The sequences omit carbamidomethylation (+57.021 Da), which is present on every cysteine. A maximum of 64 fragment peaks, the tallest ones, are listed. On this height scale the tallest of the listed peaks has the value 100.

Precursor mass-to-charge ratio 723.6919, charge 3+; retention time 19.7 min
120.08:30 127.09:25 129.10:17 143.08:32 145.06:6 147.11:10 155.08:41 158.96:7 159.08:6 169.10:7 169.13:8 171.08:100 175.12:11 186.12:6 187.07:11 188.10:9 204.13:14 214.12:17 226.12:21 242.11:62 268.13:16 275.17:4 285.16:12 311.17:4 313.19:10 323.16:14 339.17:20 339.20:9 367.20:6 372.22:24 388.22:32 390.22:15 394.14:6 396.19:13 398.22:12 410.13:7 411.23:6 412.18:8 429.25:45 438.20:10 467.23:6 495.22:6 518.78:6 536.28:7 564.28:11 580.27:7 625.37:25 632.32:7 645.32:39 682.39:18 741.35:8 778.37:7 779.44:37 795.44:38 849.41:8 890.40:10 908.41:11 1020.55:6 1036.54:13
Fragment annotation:
129.10	y1-H2O
147.11	y1
159.08	a2
186.12	y2-H2O
187.07	b2
204.13	y2
226.12	internal PGA
242.11	internal GPS
268.13	internal P(ox)GP
275.17	y3
311.17	internal GPVG
313.19	y7^2+
339.17	internal PSGP
367.20	internal P(ox)GPV
372.22	y4
396.19	internal PGAP(ox)G
398.22	y9^2+
412.18	internal P(ox)GAP(ox)G
429.25	y5
467.23	internal PGAP(ox)GA
518.78	y12^2+
625.37	y7
682.39	y8
795.44	y9
890.40	b11-H2O
908.41	b11
1036.54	y12
Peptide candidates:
- GETGPSGPPGAPGAP(ox)GAP(ox)GPVGPAGK: long shot
Observed mass: 2168.054 Da

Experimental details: The peptides result from digestion with trypsin. The data come from Q Exactive.